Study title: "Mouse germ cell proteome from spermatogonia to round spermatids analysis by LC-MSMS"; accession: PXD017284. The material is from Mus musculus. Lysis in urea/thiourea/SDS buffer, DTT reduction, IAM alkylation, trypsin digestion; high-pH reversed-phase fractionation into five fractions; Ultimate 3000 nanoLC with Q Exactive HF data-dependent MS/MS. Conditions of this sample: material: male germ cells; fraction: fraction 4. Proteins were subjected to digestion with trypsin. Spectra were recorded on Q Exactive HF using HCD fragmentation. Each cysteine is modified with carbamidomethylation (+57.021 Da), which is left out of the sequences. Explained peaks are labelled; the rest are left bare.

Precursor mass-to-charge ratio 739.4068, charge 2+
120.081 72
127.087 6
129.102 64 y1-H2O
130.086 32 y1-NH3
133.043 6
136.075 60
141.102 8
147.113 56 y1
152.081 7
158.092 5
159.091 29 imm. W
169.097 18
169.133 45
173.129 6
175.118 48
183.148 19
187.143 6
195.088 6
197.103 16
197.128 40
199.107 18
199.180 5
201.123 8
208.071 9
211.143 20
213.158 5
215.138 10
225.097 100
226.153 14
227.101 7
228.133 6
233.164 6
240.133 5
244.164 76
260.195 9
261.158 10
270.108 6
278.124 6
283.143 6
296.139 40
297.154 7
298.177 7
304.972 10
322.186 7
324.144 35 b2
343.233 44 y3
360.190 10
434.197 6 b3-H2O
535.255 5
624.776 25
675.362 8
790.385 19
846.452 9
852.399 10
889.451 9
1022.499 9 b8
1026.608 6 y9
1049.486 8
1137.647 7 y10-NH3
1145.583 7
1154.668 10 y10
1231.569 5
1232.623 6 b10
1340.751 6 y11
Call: HWQEITLNLPVK (99%)
PTMs: none | Elemental formula: C69H108N18O18 | Calculated mass: 1476.8089 Da | Mass error: -6.7 ppm | Matched intensity: 26% | Cleavages seen: 7 of 11 | Protein: Dolichyl pyrophosphate Man9GlcNAc2 alpha-1,3-glucosyltransferase (Alg6, Q3TAE8) | Protein positions: 43-54 | Order not fixed by the main ion series: E4-N8